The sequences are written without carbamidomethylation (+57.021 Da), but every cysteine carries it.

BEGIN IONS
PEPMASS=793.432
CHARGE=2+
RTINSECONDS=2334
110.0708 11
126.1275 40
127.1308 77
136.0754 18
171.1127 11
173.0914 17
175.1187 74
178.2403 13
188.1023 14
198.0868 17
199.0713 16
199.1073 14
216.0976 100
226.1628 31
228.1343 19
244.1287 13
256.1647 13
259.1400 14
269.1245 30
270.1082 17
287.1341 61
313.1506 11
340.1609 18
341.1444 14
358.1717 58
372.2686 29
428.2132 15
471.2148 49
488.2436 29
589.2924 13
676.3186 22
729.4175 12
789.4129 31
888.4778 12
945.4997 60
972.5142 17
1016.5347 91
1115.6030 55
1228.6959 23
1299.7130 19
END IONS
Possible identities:
- NTAALVAGVISTPTDR (prob. 0.99)
Modified residues: none; Formula: C67H116N20O24; Share of listed intensity explained: 77%; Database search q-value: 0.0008; Neutral mass: 1584.849 Da
Marked peaks: 175.1187 -> y1 | 488.2436 -> y4 | 589.2924 -> y5 | 676.3186 -> y6 | 789.4129 -> y7 | 888.4778 -> y8 | 945.4997 -> y9 | 1016.5347 -> y10 | 1115.6030 -> y11 | 1228.6959 -> y12 | 1299.7130 -> y13 | 216.0976 -> b2 | 287.1341 -> b3 | 358.1717 -> b4 | 471.2148 -> y4-NH3 | 198.0868 -> b2-H2O | 199.0713 -> b2-NH3 | 269.1245 -> b3-H2O | 270.1082 -> b3-NH3 | 340.1609 -> b4-H2O | 341.1444 -> b4-NH3 | 188.1023 -> a2 | 259.1400 -> a3 | 171.1127 -> VA internal | 173.0914 -> TA internal | 199.1073 -> TP internal | 228.1343 -> VAG internal | 244.1287 -> TAA internal | 256.1647 -> AAL internal

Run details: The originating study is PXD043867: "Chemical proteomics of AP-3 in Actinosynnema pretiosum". Source species: Actinosynnema pretiosum. Conditions of this sample: strain: ATCC 31280; material: mycelium cell lysate; genotype: wild type; extract: photoaffinity probe pull-down, streptavidin enrichment; tmt mix: dead-YNE control probe (126) and QG-YNE AP-3 probe (127). The enzyme used for digestion was trypsin. Tandem mass spectra were obtained on Orbitrap Fusion Lumos by means of HCD fragmentation.